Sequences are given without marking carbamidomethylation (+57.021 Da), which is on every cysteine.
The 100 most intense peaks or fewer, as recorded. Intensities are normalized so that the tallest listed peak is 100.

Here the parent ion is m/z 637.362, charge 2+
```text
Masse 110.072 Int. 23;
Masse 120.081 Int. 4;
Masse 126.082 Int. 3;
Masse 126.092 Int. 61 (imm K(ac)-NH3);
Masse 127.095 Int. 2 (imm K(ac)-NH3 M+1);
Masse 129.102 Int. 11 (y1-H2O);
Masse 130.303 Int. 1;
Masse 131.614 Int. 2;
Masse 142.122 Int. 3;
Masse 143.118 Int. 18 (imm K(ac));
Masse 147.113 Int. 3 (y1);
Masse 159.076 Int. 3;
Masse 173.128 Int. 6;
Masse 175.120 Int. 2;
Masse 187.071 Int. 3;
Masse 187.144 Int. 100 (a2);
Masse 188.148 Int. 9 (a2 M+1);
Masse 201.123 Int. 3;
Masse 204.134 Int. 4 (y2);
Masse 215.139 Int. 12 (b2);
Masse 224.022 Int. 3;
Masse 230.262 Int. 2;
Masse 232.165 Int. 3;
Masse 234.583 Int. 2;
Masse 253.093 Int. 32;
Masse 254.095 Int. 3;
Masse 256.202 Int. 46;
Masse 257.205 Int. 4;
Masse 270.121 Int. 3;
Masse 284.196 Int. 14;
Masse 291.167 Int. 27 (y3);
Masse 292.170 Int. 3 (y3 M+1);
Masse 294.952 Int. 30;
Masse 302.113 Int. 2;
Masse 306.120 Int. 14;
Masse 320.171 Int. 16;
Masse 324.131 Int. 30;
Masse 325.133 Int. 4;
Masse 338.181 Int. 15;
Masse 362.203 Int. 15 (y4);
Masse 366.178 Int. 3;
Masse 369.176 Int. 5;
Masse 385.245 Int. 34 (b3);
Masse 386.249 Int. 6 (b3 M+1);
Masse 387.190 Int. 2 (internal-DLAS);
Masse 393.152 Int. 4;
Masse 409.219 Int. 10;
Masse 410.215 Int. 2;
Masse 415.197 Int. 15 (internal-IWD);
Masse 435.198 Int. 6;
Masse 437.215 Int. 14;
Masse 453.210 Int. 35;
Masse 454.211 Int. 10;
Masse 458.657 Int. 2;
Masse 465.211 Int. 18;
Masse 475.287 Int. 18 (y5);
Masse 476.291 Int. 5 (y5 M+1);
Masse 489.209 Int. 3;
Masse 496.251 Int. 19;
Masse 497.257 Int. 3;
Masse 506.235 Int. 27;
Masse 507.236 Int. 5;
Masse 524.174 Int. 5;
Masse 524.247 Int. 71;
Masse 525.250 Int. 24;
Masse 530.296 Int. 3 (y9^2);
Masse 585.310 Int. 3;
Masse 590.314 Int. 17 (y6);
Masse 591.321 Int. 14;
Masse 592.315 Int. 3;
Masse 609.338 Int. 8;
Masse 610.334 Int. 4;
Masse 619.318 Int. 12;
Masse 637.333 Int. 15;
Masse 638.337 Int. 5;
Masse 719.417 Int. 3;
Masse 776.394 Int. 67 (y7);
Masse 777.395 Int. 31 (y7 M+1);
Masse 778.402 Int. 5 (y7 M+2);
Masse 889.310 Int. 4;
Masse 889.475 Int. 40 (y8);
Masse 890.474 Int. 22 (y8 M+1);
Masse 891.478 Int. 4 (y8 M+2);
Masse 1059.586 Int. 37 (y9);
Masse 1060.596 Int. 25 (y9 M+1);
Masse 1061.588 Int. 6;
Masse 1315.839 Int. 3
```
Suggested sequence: TIK[Acetyl]IWDLASGK (99%)
Theoretical neutral mass: 1272.7078 Da
Share of listed intensity explained: 49%
Cleavages seen: 9 of 10
Source protein: Pleiotropic regulator 1 (PLRG1, O43660)
Location: 227-237
Measured neutral mass: 1272.709 Da
Residues whose order the peaks leave open: T1-I2

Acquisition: Derived from Homo sapiens. The enzyme used for digestion was trypsin. Fragment ions were generated by HCD.